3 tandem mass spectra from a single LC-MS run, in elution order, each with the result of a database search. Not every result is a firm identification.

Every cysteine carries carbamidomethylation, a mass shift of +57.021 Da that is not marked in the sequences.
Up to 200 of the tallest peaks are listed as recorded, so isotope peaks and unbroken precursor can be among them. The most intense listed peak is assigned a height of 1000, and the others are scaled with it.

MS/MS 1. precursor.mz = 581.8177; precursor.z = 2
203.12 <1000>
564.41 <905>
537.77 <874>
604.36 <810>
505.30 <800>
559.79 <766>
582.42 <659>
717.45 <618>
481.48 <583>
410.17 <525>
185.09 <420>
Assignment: ETGGTIVSSALK
Probability correct: 0.90
Mass error: -2.8 ppm
Matched intensity: 28%
Labelled peaks: 505.30 is y5; 604.36 is y6; 717.45 is y7

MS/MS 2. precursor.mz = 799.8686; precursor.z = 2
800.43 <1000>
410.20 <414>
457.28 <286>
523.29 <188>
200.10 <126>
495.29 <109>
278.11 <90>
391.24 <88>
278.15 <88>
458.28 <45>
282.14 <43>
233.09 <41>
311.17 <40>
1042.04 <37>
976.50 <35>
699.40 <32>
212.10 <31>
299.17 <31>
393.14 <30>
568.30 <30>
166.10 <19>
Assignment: YNDTEYNLEPNVK
Probability correct: 0.90
Mass error: -2.1 ppm
Matched intensity: 21%
Labelled peaks: 278.11 is b2; 311.17 is internal PNV; 393.14 is b3; 457.28 is y4; 458.28 is y4+i; 568.30 is y5-H2O; 699.40 is y6; 976.50 is y8

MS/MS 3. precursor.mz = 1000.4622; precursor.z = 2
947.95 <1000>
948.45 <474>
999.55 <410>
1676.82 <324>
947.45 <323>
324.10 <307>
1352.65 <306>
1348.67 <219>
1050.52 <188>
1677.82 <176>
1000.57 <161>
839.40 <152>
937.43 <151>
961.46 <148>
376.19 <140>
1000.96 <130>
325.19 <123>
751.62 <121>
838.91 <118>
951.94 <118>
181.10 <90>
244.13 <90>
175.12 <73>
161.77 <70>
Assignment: YCPAGVYEVVANDDGSKR
Probability correct: 0.60
Other contenders: something else 0.40
Labelled peaks: 175.12 is y1; 324.10 is b2; 325.19 is internal PAGV; 838.91 is y16^2; 961.46 is y9; 1352.65 is y12; 1676.82 is y16; 1677.82 is y16+i

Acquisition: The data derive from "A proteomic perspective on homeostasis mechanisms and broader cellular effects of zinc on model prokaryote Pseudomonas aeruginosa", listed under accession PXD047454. Source organism: Pseudomonas aeruginosa PAO1. Conditions of this sample: material: cells; medium: M9 minimal medium; time: 16 h (mid-log phase). The digestion used trypsin. The instrument used was Q Exactive.